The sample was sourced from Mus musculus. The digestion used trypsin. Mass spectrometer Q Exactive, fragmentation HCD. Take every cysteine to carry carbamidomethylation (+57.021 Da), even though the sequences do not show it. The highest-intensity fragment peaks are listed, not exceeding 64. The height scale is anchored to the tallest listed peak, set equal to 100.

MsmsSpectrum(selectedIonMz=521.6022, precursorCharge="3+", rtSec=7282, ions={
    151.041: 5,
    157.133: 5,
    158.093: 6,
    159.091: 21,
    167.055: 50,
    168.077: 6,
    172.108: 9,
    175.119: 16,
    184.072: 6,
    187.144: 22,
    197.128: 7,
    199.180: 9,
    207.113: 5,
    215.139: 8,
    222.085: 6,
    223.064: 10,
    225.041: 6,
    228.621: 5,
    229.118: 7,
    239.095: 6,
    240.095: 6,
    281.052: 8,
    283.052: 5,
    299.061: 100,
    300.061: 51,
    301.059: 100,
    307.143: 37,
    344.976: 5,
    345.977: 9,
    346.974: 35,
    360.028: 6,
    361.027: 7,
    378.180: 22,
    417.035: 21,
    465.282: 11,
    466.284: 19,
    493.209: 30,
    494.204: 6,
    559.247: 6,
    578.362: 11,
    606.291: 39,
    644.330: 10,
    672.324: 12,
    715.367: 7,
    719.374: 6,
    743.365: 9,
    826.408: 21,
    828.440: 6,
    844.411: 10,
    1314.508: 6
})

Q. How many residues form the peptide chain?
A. It has 14 residues.

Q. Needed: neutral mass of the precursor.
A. That works out to 1561.785 Da: (m/z − 1.00728) × 3.

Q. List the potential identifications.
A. GDRETLATLLDACK
Confidence: confident

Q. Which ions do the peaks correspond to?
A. y5 = 606.291, y2 = 307.143, y4 = 493.209, y3 = 378.180, b8-H2O = 826.408, b6 = 672.324, b8 = 844.411, a6 = 644.330, b7 = 743.365, a7 = 715.367, y6 = 719.374, b5 = 559.247

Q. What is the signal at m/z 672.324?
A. The m/z 672.324 peak is b6, meaning the first 6 residues (GDRETL), charge 1+.

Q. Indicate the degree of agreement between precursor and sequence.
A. theoretical_mz=521.5996; error=+5.0 ppm.

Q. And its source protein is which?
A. Ankyrin repeat domain 34A (Ankrd34a, B2RW11), residues 122 to 135.

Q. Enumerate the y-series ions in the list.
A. y2, y3, y4, y5 and y6.